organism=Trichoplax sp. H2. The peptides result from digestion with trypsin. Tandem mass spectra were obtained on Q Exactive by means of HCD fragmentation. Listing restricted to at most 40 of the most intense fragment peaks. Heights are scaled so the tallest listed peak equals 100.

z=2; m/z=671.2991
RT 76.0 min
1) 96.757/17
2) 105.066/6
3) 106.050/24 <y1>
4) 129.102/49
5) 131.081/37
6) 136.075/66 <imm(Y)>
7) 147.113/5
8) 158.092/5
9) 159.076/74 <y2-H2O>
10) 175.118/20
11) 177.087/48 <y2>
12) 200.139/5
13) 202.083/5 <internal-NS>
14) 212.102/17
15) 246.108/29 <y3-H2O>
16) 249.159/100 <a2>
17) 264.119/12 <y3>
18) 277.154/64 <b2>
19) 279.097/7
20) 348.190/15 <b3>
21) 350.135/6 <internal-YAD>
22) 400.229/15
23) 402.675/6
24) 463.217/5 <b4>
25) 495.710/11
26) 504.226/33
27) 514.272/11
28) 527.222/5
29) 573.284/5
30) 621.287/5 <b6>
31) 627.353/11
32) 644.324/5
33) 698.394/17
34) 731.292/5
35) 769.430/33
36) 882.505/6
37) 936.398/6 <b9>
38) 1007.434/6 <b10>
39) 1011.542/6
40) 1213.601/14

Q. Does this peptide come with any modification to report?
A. No modifications to list.

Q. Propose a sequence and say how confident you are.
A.
1. IYADSANSNAASAS: 0.99
Apparently also in the isolation window: KSDELAAINPQR, charge 2, m/z 671.36; its peaks: y1 175.12, y3 400.23, y4 514.27, b5 573.28, y5 627.35, b6 644.32, y6 698.39, y7 769.43